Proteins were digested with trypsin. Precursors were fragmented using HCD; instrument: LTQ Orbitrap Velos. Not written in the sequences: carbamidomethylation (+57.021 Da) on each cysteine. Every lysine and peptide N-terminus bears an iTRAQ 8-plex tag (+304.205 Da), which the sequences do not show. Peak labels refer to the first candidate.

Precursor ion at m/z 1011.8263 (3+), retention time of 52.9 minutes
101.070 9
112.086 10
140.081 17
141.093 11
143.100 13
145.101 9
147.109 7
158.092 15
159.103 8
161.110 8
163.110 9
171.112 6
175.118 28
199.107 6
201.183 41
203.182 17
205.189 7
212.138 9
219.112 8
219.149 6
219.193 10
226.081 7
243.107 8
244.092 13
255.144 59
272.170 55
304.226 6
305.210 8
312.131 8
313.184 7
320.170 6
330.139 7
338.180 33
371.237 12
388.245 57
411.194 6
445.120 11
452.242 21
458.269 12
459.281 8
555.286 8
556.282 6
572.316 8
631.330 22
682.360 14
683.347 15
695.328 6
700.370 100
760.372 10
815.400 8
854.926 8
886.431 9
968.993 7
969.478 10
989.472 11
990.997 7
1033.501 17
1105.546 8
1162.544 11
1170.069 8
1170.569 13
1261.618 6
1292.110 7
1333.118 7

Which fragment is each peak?
175.12 [y1 +R] | 272.17 [y2 +P] | 371.24 [y3 +V] | 458.27 [y4 +S] | 572.32 [y5 +N] | 700.37 [y6 +Q] | 815.40 [y7 +D] | 886.43 [y8 +A] | 1033.50 [y9 +F] | 1162.54 [y10 +E] | 1261.62 [y11 +V] | 991.00 [y17++] | 1105.55 [y19++ +TQ] | 1170.07 [y20++ +E] | 452.24 [b1 +M[Oxidation]] | 695.33 [b4 +AGD] | 158.09 [y1-NH3] | 255.14 [y2-NH3] | 555.29 [y5-NH3] | 682.36 [y6-H2O] | 683.35 [y6-NH3] | 459.28 [b2-CH4SO] | 631.33 [b4-CH4SO] | 760.37 [b5-CH4SO] | 989.47 [b7-CH4SO] | 171.11 [int. PT-CO] | 199.11 [int. PT] | 219.11 [int. FA] | 243.11 [int. QN] | 244.09 [int. DQ] | 312.13 [int. QNS-H2O] | 330.14 [int. QNS] | 101.07 [Q immonium] | 112.09 [R-NH3 immonium] | 305.21 [intact tag] | 556.28 [y5-NH3 M+1] | 1170.57 [y20++ M+1]

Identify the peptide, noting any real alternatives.
* M[Oxidation]AGDETQPTRFAFVEFADQNSVPR	secure, 99%

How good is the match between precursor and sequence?
The m/z should be 1011.8274 in theory, so the error is -1.1 ppm.